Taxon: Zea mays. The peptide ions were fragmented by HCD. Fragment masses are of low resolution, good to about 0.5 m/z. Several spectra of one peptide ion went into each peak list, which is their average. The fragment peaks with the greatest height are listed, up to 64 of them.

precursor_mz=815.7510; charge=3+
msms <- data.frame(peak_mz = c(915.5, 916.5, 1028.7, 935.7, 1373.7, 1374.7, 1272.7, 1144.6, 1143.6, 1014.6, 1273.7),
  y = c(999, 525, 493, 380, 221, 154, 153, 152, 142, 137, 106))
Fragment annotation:
915.5 → y8
1014.6 → y9 +V
1143.6 → y10 +E
1272.7 → y11 +E
1373.7 → y12 +T
935.7 → y16^2+
1028.7 → y17^2+ +W
916.5 → y8 isotope
1273.7 → y11 isotope
1374.7 → y12 isotope
Best match: GM[Oxidation]NAWLFVHTEEVPAALKPYR (85%)
Mods: oxidation on M2; Chemical formula: C113H169N29O30S; Calculated mass: 2444.2311 Da; Explained intensity: 96%; Backbone bonds with an ion: 7 of 20